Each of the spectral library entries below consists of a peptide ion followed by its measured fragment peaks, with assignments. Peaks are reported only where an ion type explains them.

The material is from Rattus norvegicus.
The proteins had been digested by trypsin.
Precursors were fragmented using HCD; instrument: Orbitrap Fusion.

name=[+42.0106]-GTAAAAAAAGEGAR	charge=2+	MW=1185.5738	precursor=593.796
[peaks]
(143.082 13) (internal-AA)
(158.093 12) (y1-NH3)
(175.119 36) (y1)
(183.077 40) (b2-H2O)
(201.087 29) (b2)
(214.119 17) (internal-AAA)
(229.130 3) (y2-NH3)
(244.093 3) (internal-GEG)
(244.130 5) (a3)
(254.114 59) (b3-H2O)
(272.124 100) (b3)
(285.156 11) (internal-AAAA)
(286.151 8) (y3-NH3)
(303.178 23) (y3)
(325.151 8) (b4-H2O)
(343.162 78) (b4)
(414.199 34) (b5)
(432.221 5) (y4)
(472.217 3) (y5-NH3)
(485.236 14) (b6)
(489.242 16) (y5)
(543.252 3) (y6-NH3)
(556.273 3) (b7)
(560.279 16) (y6)
(614.290 3) (y7-NH3)
(631.317 26) (y7)
(702.353 27) (y8)
(773.391 32) (y9)
(844.428 30) (y10)
(915.469 15) (y11)
Posterior probability: 0.99